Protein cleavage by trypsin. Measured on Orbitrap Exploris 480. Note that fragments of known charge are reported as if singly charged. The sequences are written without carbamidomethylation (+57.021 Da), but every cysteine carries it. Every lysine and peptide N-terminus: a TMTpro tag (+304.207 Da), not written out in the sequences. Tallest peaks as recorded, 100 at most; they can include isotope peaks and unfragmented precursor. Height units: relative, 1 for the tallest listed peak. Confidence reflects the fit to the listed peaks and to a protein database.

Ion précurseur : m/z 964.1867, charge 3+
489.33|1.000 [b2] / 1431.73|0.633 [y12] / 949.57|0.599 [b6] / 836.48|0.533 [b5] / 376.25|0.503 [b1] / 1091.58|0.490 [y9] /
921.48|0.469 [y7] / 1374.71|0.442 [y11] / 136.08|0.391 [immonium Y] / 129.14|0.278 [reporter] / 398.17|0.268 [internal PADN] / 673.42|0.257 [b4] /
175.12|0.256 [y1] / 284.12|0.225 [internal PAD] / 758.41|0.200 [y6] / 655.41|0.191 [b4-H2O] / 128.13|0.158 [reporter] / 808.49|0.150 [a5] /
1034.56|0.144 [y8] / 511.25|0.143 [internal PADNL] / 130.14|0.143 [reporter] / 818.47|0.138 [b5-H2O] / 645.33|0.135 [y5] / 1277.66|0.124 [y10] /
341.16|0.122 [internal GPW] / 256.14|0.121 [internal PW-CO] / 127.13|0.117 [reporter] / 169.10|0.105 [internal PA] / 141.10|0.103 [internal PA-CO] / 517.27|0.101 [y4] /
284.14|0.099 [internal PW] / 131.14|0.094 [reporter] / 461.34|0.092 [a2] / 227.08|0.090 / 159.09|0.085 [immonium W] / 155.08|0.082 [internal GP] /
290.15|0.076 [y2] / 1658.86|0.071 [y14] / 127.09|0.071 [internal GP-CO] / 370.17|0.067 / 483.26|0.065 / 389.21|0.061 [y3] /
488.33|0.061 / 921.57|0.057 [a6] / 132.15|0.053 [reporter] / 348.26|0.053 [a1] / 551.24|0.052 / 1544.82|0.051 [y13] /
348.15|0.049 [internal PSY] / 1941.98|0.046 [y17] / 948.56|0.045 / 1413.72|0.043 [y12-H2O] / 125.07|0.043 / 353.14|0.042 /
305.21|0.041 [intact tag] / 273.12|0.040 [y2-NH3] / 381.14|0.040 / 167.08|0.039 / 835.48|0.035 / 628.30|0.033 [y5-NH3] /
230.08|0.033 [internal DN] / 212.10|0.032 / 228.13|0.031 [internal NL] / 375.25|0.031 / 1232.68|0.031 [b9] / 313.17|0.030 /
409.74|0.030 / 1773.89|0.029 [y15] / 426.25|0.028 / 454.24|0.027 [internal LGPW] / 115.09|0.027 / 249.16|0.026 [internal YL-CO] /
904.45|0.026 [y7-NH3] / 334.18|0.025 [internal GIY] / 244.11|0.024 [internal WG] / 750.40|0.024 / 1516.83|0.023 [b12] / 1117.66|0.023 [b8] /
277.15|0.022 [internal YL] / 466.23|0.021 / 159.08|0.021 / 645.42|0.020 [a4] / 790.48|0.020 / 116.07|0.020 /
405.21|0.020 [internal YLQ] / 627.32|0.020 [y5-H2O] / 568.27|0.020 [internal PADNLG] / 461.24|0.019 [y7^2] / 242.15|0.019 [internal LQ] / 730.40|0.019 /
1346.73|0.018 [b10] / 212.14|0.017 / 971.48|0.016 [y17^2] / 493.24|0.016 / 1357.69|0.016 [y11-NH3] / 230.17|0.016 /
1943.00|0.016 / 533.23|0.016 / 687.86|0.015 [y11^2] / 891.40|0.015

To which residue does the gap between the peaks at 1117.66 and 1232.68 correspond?
Here the gap is 115.02, a match for aspartate (D) with its residue mass of 115.03.

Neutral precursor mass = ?
That works out to 2889.538 Da: (m/z − 1.00728) × 3.

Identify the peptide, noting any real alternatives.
{"AIPSYLPADNLGPWGIYLQQVDR": "almost certain"}

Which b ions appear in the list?
b1, b2, b4, b5, b6, b8, b9, b10 and b12.

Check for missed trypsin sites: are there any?
Count: 0.

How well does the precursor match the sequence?
From the calculated m/z, 964.1856, an error of +1.1 ppm follows.